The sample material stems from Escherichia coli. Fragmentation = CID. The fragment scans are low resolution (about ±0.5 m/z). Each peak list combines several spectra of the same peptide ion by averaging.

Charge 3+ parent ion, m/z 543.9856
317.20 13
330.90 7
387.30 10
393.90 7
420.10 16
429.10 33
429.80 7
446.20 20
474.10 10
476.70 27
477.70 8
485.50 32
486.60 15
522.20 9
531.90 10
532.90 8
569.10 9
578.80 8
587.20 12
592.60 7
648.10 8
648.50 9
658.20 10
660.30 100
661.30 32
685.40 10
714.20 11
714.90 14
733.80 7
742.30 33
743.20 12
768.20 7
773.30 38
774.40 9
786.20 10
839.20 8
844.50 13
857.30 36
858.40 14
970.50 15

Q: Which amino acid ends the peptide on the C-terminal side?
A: Lysine (K).

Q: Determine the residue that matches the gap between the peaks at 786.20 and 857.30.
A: The gap comes to 71.10. The residue that fits is alanine (A), residue mass 71.04.

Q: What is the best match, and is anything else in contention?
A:
  TTATVLAQAIITEGLK | confident

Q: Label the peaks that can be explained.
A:
660.30: y6
773.30: y7
857.30: b9
429.10: b9 2+
742.30: b15 2+
661.30: y6 iso1
485.50: b10 2+
476.70: b10-H2O 2+
446.20: y4
420.10: b9-H2O 2+
970.50: b10
858.40: b9 iso1
317.20: y3
844.50: y8
587.20: b6
714.20: y14 2+
786.20: b8
387.30: y7 2+
474.10: b5
658.20: b7
522.20: y10 2+
774.40: y7 iso1
578.80: y11 2+
592.60: b12 2+
393.90: b8 2+
768.20: b8-H2O
330.90: y6 2+

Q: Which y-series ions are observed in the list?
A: y3, y4, y6, y7, y8, y10, y11 and y14.